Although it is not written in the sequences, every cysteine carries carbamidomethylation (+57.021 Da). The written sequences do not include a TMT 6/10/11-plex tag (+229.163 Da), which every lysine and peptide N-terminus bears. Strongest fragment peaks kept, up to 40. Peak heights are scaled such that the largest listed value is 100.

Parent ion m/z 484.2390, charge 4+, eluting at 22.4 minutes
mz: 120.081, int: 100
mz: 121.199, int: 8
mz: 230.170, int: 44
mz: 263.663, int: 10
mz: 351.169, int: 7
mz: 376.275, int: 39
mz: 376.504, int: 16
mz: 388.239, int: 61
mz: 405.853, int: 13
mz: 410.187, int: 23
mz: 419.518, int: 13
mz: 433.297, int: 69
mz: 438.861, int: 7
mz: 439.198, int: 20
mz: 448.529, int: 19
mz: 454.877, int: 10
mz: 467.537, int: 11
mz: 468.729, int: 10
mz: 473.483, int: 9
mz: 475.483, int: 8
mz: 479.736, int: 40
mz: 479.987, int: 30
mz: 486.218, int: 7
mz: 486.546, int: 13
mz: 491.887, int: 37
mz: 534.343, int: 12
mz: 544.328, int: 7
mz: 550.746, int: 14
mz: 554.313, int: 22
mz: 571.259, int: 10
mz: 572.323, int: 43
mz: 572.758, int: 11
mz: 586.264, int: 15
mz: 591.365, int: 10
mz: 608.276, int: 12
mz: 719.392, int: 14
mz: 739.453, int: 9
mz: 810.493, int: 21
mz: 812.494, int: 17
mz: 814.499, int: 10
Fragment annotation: 376.275 y1; 433.297 y2; 534.343 y3; 591.365 y4; 572.758 y9 2+; 608.276 y10 2+; 388.239 b2; 572.323 b4; 719.392 b5; 554.313 b4-H2O; 544.328 a4; 479.736 precursor-H2O 4+; 120.081 immonium F; 230.170 tag ion; 479.987 precursor-H2O 4+ M+1
Candidate: TGPSFANANESGTGK + a calcium ion in place of two protons (+37.947 Da) (site open) - 90%
Protein match: ABC transporter substrate-binding protein (DQK91_19555, A0A6P1ZEQ2)
Location: 176-190
Organism: Oceanidesulfovibrio marinus

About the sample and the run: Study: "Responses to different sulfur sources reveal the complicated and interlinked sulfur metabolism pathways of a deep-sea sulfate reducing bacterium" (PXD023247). The sample originates from Oceanidesulfovibrio marinus. Sample details: run type: fraction series; strain: CS1; material: cells. The peptides come from proteins digested with trypsin. How were the spectra acquired? On Q Exactive Plus, using HCD.